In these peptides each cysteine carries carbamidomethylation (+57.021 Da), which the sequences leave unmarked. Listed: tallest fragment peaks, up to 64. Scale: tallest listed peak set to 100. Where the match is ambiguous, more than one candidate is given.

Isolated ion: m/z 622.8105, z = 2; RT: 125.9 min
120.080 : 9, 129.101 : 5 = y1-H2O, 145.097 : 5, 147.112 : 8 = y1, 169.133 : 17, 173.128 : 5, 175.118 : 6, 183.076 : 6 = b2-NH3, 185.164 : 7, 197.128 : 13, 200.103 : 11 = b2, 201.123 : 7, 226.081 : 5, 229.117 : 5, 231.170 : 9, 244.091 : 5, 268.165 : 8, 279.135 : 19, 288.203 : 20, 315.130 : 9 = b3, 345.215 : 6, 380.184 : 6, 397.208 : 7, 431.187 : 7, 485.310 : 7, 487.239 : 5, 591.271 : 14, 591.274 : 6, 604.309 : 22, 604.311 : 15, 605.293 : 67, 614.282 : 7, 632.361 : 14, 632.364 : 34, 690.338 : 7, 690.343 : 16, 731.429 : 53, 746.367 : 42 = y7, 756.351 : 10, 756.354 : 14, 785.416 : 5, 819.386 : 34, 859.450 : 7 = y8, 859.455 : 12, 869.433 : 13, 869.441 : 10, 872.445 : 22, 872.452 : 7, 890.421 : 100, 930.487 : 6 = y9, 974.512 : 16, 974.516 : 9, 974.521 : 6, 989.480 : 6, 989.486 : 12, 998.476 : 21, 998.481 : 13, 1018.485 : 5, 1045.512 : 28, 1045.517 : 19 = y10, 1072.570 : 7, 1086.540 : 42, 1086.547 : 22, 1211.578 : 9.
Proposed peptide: AQDAIAQAAEEK (fair, 80%)

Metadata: The sample was sourced from Schaalia odontolytica. Recorded for this sample: material: cell wall; medium: brain heart infusion (BHI) broth; time: 24 h growth; extract: mutanolysin-released cell wall proteins. The digest was prepared with trypsin. What were the spectra measured on? Orbitrap Fusion.